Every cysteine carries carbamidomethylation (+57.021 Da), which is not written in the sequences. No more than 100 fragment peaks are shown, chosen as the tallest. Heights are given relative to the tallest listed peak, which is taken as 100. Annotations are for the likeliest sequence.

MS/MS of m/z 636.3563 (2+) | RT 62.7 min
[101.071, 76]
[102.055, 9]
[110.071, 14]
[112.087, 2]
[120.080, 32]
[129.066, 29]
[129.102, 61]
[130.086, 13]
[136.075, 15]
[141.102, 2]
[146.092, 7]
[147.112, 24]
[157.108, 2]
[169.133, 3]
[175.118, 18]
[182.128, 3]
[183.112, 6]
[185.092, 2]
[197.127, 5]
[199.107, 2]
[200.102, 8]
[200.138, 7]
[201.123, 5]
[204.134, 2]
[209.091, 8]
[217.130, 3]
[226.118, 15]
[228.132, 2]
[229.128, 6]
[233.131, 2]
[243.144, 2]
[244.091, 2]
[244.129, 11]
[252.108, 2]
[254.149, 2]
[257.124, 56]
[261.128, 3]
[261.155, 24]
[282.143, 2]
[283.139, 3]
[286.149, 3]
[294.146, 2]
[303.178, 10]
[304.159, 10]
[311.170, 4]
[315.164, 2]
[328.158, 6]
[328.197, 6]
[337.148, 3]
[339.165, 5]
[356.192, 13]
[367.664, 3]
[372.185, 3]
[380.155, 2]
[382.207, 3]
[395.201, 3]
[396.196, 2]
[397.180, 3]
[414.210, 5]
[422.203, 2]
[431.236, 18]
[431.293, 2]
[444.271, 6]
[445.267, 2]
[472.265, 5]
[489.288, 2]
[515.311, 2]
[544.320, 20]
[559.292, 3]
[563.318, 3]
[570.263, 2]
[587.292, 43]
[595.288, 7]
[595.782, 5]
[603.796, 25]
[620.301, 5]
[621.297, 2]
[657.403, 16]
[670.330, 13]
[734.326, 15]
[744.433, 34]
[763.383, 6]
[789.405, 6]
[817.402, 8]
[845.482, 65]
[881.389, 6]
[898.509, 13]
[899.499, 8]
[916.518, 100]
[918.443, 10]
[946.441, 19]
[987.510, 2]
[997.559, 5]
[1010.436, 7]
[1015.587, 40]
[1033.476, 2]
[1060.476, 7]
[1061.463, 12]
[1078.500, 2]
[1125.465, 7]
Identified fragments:
101.071,a2
112.087,immonium R-NH3
129.066,b2
157.108,y1-H2O
175.118,y1
183.112,internal-SL-H2O
200.102,internal-AQ
200.138,internal-QV-CO
201.123,internal-SL
228.132,internal-QV
229.128,a3
257.124,b3
286.149,y2-NH3
303.178,y2
328.197,a4
339.165,b4-NH3
356.192,b4
414.210,y3-NH3
431.236,y3
544.320,y4
563.318,y10-H2O 2+
657.403,y5
744.433,y6
845.482,y7
898.509,y8-H2O
899.499,y8-NH3
916.518,y8
1015.587,y9
Rank 1: GAQVATSLLQQR
Confidence: 99%
PTMs: none | Chemical formula: C53H94N18O18 | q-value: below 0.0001 | Taxon: Mytilus edulis | Measured neutral mass: 1270.698 Da | Residues whose order the peaks leave open: G1-A2
Likely interfering peptide: RAPFDM[+15.9949]FENK (2+, m/z 635.80): y1 147.112, y2 261.155, b4 472.265, b5 587.292, b6 734.326, b7 881.389, b8 1010.436

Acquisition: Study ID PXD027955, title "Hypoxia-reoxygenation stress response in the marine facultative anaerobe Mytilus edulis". Sample organism: Mytilus edulis. Experimental condition: material: digestive gland mitochondria; extract: phosphoprotein enrichment; treatment: normoxic control. The sample was digested using trypsin. Run on Q Exactive.